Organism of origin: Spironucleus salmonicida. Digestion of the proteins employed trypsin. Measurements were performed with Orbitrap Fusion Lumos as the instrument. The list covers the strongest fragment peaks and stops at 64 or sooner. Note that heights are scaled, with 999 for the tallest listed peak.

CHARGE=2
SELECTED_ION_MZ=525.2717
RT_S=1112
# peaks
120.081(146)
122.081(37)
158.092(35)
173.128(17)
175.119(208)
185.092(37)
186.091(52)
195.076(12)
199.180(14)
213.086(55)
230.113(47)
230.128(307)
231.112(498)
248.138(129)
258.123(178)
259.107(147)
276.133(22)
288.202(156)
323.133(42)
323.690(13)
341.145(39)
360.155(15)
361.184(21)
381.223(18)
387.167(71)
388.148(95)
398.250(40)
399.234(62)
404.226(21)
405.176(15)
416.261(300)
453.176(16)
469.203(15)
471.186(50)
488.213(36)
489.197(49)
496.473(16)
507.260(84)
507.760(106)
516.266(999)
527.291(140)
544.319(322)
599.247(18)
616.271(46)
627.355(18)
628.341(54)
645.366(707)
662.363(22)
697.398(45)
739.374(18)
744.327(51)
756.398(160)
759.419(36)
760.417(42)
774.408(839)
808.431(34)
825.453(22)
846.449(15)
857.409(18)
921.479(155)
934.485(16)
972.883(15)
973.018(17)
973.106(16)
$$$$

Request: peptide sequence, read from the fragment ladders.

The precursor at m/z 525.2717, charge 2+, has a neutral mass of 1048.529 Da.

From the C-terminus, the y series, with water plus one proton (19.018) as its origin:
y1 175.119: +156.101 = R
y2 288.202: +113.083 = L/I
y3 416.261: +128.059 = Q
y4 544.319: +128.058 = Q
y5 645.366: +101.047 = T
y6 774.408: +129.042 = E
y7 921.479: +147.071 = F
From the end of the y ladder to the whole peptide (MH+): 128.06 = Q

With a proton (1.007) as the starting point, the b ladder from the N-terminus reads:
b2 276.133: +275.126 = a gap that may be F + Q, or K + M(+15.99) (this step gives no order)
b3 405.176: +129.043 = E

Peptide matched to the spectrum: QFETQQLR, computed mass 1048.530 Da. These steps cannot tell L from I.

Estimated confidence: near certain
Labelled peaks:
  175.12 y(1)
  288.20 y(2)
  416.26 y(3)
  544.32 y(4)
  645.37 y(5)
  774.41 y(6)
  921.48 y(7)
  276.13 b(2)
  405.18 b(3)
  158.09 y(1)-NH3
  398.25 y(3)-H2O
  399.23 y(3)-NH3
  527.29 y(4)-NH3
  627.36 y(5)-H2O
  628.34 y(5)-NH3
  756.40 y(6)-H2O
  258.12 b(2)-H2O
  259.11 b(2)-NH3
  387.17 b(3)-H2O
  388.15 b(3)-NH3
  488.21 b(4)-H2O
  489.20 b(4)-NH3
  616.27 b(5)-H2O
  744.33 b(6)-H2O
  857.41 b(7)-H2O
  248.14 a(2)
  516.27 p-H2O(2+)
  230.11 int TQ
  120.08 imm F